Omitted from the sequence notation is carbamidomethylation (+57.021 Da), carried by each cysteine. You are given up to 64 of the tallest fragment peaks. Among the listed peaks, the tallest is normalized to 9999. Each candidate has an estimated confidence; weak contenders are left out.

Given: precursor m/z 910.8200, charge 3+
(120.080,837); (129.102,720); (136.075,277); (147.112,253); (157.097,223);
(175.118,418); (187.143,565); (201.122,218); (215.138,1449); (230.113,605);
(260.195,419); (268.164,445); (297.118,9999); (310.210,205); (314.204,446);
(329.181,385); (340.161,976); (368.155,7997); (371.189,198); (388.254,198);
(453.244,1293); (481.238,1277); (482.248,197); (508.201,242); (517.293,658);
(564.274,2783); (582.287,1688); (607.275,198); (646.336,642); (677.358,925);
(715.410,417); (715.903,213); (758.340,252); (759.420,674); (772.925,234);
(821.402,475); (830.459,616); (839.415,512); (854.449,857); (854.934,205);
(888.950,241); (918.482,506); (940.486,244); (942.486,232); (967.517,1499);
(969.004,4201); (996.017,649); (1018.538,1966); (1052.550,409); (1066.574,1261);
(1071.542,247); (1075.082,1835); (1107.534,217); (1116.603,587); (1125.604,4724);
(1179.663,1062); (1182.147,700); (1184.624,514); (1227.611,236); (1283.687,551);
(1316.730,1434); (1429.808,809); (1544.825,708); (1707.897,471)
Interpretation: [Gln->pyro-Glu]-QGQAITLVTQYDIHLVHAIEEQIK, 99%
Elemental formula: C123H196N32O38
Source protein: Probable ATP-dependent RNA helicase DDX49 (DDX49, Q9Y6V7)
Position in protein: 345-368
Species: Homo sapiens
Observed mass: 2729.438 Da
Assignments:
(120.080,837) ?; (129.102,720) y1-H2O; (136.075,277) Y immonium; (147.112,253) y1; (157.097,223) ?;
(175.118,418) ?; (187.143,565) int(IT-CO); (201.122,218) int(VT); (215.138,1449) int(IT); (230.113,605) int(TQ);
(260.195,419) y2; (268.164,445) ?; (297.118,9999) b3; (310.210,205) ?; (314.204,446) int(TLV);
(329.181,385) int(VTQ); (340.161,976) a4; (368.155,7997) b4; (371.189,198) int(EQI); (388.254,198) y3;
(453.244,1293) a5; (481.238,1277) b5; (482.248,197) ?; (508.201,242) int(TQYD); (517.293,658) y4;
(564.274,2783) b6-H2O; (582.287,1688) b6; (607.275,198) ?; (646.336,642) y5; (677.358,925) b7-H2O;
(715.410,417) y12²⁺; (715.903,213) ?; (758.340,252) ?; (759.420,674) y6; (772.925,234) y13²⁺;
(821.402,475) ?; (830.459,616) y7; (839.415,512) ?; (854.449,857) y14²⁺; (854.934,205) ?;
(888.950,241) ?; (918.482,506) y15²⁺; (940.486,244) ?; (942.486,232) b17-NH3²⁺; (967.517,1499) y8;
(969.004,4201) y16²⁺; (996.017,649) ?; (1018.538,1966) y17²⁺; (1052.550,409) ?; (1066.574,1261) y9;
(1071.542,247) ?; (1075.082,1835) y18²⁺; (1107.534,217) ?; (1116.603,587) y19-H2O²⁺; (1125.604,4724) y19²⁺;
(1179.663,1062) y10; (1182.147,700) y20²⁺; (1184.624,514) ?; (1227.611,236) b22-NH3²⁺; (1283.687,551) ?;
(1316.730,1434) y11; (1429.808,809) y12; (1544.825,708) y13; (1707.897,471) y14

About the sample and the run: organism=Homo sapiens. Conditions of this sample: run type: fraction series; strain: HEK293; material: cells; dose: 1 mg peptide; fraction: 03. Protease: trypsin. Note that fragmentation was by HCD.